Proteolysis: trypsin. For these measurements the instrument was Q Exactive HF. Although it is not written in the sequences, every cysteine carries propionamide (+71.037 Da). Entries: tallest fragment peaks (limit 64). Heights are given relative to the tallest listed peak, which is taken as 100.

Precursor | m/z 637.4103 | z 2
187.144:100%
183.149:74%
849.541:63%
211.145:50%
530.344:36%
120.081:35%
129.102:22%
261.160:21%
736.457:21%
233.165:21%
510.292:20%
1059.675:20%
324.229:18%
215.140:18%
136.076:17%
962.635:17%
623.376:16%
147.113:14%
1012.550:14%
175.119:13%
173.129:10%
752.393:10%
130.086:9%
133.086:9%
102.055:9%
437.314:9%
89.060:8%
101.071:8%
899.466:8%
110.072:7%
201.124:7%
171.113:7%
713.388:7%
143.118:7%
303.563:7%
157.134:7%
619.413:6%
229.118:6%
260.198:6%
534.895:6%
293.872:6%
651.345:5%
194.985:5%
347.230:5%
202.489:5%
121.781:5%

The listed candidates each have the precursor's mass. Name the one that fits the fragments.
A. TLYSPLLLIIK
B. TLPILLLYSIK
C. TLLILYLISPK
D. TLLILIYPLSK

B
Matched b and y ions by option: 5 for A, 11 for B, 4 for C and 5 for D.

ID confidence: 99%
Peak annotations: y1-H2O = 129.102 | y1-NH3 = 130.086 | imm(Y) = 136.076 | y1 = 147.113 | internal SI-CO = 173.129 | internal LP-CO = 183.149 | a2 = 187.144 | internal SI = 201.124 | internal LP = 211.145 | b2 = 215.140 | y2 = 260.198 | internal LPI = 324.229 | y3 = 347.230 | internal LPIL = 437.314 | y4 = 510.292 | y9 2+ = 530.344 | y5 = 623.376 | y6 = 736.457 | y7 = 849.541 | y8 = 962.635 | y9 = 1059.675